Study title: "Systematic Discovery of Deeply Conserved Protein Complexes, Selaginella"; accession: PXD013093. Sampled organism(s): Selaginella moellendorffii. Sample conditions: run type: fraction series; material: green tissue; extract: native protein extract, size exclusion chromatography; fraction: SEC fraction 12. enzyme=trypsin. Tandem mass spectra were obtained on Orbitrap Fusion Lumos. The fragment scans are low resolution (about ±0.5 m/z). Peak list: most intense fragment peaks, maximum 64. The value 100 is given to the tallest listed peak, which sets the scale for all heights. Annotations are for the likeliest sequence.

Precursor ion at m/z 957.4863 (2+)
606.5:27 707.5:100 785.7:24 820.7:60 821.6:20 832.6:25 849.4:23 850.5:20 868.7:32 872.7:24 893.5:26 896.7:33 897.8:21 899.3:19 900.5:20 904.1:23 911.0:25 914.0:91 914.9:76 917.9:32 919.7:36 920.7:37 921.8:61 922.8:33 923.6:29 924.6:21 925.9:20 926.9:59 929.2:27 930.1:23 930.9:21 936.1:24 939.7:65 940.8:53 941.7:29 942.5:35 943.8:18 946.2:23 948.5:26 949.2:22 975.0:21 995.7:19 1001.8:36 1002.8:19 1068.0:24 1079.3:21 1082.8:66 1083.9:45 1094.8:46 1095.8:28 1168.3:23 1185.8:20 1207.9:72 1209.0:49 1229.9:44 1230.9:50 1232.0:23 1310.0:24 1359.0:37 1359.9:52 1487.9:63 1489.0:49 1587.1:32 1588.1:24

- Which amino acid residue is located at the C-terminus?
  Lysine [K].

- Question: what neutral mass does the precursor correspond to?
  Neutral mass: 1912.958 Da; formula: (m/z − 1.00728) × 2.

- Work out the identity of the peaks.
  606.5  y5
707.5  y6
820.7  y7
821.6  y7 isotope
832.6  b7
919.7  y8
995.7  b8
1082.8  y9
1083.9  y9 isotope
1094.8  b9
1095.8  b9 isotope
1207.9  b10
1209.0  b10 isotope
1229.9  y10
1359.0  y11
1487.9  y12
1489.0  y12 isotope
1587.1  y13
1588.1  y13 isotope

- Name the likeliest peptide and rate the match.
  - KAQVEEFYVITWESGK | 99%

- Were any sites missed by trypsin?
  Missed cleavages: 1; C-terminal to K1.